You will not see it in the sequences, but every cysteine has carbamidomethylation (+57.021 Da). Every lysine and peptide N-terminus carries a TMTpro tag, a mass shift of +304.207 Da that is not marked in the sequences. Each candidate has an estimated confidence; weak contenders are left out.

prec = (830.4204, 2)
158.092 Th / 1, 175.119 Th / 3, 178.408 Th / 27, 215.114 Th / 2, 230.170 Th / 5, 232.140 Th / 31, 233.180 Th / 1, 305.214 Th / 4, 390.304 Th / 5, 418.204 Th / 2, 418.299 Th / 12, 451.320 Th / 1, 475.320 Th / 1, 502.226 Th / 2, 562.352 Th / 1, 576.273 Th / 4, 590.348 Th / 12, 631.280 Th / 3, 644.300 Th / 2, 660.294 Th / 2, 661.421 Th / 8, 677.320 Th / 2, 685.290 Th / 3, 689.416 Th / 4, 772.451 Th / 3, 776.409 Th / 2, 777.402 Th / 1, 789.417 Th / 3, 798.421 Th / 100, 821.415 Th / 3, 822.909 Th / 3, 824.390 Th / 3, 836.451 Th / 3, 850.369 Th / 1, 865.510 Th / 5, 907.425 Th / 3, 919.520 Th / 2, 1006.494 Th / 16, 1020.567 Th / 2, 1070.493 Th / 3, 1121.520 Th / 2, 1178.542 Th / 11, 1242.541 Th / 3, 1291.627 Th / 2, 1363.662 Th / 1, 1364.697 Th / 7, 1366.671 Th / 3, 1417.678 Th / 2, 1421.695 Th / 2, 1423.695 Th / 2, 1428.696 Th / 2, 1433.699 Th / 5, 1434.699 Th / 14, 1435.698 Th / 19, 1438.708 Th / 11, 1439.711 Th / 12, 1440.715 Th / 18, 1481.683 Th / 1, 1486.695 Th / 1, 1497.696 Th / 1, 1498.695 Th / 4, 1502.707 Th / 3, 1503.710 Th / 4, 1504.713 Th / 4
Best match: IGDVM[Oxidation]FTGTADGR
Estimated probability: 99%
Calculated mass: 1658.8259 Da | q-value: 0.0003 | Taxon: Homo sapiens | Observed mass: 1658.826 Da | Stretches of unproven order: G8-T9, A10-D11
Peaks accounted for:
| m/z | ion |
|---|---|
| 798.421 | prec-CH4SO++ |
| 232.140 | y2 |
| 1006.494 | y10-CH4SO |
| 590.348 | b3 |
| 418.299 | b1 |
| 1178.542 | y12-CH4SO |
| 661.421 | a4 |
| 1364.697 | b11-CH4SO |
| 390.304 | a1 |
| 689.416 | b4 |
| 576.273 | y6 |
| 305.214 | intact tag |
| 1070.493 | y10 |
| 821.415 | prec-H2O++ |
| 1242.541 | y12 |
| 175.119 | y1 |
| 824.390 | y8 |
| 836.451 | b5 |
| 772.451 | b5-CH4SO |
| 907.425 | y9-CH4SO |
| 919.520 | b6-CH4SO |
| 660.294 | y7-NH3 |
| 1428.696 | b11 |
| 677.320 | y7 |
| 1121.520 | y11-CH4SO |
| 1020.567 | b7-CH4SO |
| 418.204 | y4 |
| 502.226 | y5-NH3 |
| 215.114 | y2-NH3 |
| 475.320 | b2 |
| 158.092 | y1-NH3 |
| 562.352 | a3 |

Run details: The sample originates from Homo sapiens. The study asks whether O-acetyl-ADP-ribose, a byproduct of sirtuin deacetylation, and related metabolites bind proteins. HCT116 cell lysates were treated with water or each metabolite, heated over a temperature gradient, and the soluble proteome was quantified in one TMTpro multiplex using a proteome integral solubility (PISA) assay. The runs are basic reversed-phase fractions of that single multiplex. Sample conditions: strain: HCT116; material: cell lysate; extract: soluble fraction after 48-58 °C heat gradient; multiplexed treatments: water control, O-acetyl-ADP-ribose, ADP-ribose, nicotinamide, NAD, AMP (1 mM each). Digestion: trypsin. How were the spectra acquired? On Orbitrap Fusion Lumos, using HCD.